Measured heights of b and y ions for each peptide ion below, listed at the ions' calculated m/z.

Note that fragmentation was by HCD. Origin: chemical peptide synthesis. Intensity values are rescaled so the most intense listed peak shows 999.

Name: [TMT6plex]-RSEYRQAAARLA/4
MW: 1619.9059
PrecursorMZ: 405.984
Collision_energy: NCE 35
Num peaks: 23
193.639 150 b1++
203.139 100 y2
237.155 50 b2++
301.677 450 b3++
307.842 300 b5+++
350.528 50 b6+++
359.240 300 y3
374.207 150 b7+++
383.208 250 b4++
397.886 150 b8+++
421.565 250 b9+++
428.759 50 y8++
430.277 999 y4
461.259 500 b5++
501.314 949 y5
510.291 500 y9++
511.293 100 b11+++
572.352 450 y6
574.812 100 y10++
596.325 100 b8++
618.328 100 y11++
631.844 100 b9++
700.410 100 y7

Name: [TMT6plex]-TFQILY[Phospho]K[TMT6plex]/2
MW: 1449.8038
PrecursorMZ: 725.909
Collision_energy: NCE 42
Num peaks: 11
331.218 629 b1
376.276 579 y1
478.286 420 b2
606.345 999 b3
619.305 330 y2
719.429 410 b4
732.389 330 y3
832.513 250 b5
845.474 160 y4
1075.543 30 b6
1120.600 70 y6

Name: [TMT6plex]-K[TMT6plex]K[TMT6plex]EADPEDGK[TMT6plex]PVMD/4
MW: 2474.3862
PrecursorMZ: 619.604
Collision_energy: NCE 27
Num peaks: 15
265.085 60 y2
420.602 999 b5+++
461.206 100 y4
495.968 50 b7+++
534.310 80 b8+++
608.808 20 y9++
630.400 120 b5++
672.403 380 b10+++
737.777 140 b12+++
743.448 20 b7++
781.457 20 b13+++
800.961 20 b8++
875.486 20 y6
990.513 20 y7
1216.608 100 y9

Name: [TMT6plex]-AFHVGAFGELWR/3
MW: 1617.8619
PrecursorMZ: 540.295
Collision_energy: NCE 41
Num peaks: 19
175.119 170 y1
293.171 370 b3++
301.207 370 b1
342.705 40 b4++
361.198 40 y2
371.216 170 b5++
406.734 50 b6++
448.276 999 b2
474.282 90 y3
508.779 10 b8++
585.335 340 b3
603.325 20 y4
660.346 130 y5
684.403 10 b4
741.424 10 b5
807.415 80 y6
878.452 50 y7
935.473 230 y8
1034.542 40 y9

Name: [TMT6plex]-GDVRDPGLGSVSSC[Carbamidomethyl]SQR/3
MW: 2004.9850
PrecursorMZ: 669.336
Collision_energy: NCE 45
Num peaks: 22
175.119 999 y1
287.192 90 b1
329.198 90 b4++
386.711 200 b5++
390.210 70 y3
402.219 649 b2
463.748 40 b7++
501.287 150 b3
548.801 70 b9++
550.240 50 y4
592.317 150 b10++
637.272 60 y5
641.851 60 b11++
657.388 40 b4
685.367 60 b12++
724.304 170 y6
772.415 50 b5
802.894 100 y15++
823.373 60 y7
967.426 190 y9
1137.532 80 y11
1234.584 290 y12

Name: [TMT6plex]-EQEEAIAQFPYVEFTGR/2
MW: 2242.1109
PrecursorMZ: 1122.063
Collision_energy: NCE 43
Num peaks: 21
175.119 330 y1
232.140 120 y2
333.188 130 y3
359.213 719 b1
480.257 440 y4
487.271 410 b2
609.299 120 y5
616.314 539 b3
708.367 70 y6
745.357 899 b4
816.394 999 b5
929.478 430 b6
968.484 290 y8
1000.515 250 b7
1115.552 80 y9
1128.573 150 b8
1243.611 40 y10
1314.648 150 y11
1427.732 40 y12
1498.769 70 y13
1627.812 40 y14

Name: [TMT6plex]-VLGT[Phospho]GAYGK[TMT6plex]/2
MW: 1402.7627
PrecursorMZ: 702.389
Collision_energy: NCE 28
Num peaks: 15
329.239 549 b1
376.276 230 y1
433.297 240 y2
442.323 310 b2
499.344 140 b3
538.273 30 y8++
596.361 270 y3
667.398 100 y4
680.358 70 b4
724.419 999 y5
737.380 20 b5
808.417 120 b6
962.455 30 y7
971.480 50 b7
1075.539 110 y8

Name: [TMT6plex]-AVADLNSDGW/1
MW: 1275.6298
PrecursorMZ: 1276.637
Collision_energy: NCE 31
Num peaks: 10
262.119 10 y2
301.207 240 b1
400.276 310 b2
471.313 190 b3
586.340 999 b4
699.424 270 b5
813.467 310 b6
900.499 110 b7
1015.526 480 b8
1072.547 120 b9

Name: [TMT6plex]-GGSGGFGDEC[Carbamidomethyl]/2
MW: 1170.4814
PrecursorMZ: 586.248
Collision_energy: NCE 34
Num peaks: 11
179.048 999 y1
287.192 30 b1
308.091 50 y2
344.213 60 b2
431.245 70 b3
488.267 100 b4
545.288 639 b5
692.357 370 b6
749.378 230 b7
864.405 939 b8
993.448 310 b9

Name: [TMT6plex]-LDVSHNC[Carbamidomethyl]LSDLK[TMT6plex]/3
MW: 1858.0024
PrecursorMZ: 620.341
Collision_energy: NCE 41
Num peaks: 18
343.254 90 b1
376.276 420 y1
391.224 280 b5++
448.245 470 b6++
458.281 669 b2
489.360 569 y2
528.261 120 b7++
557.350 390 b3
604.387 190 y3
608.321 10 y8++
644.382 999 b4
685.832 20 b10++
691.419 509 y4
781.441 120 b5
804.503 170 y5
895.484 40 b6
964.534 100 y6
1078.576 50 y7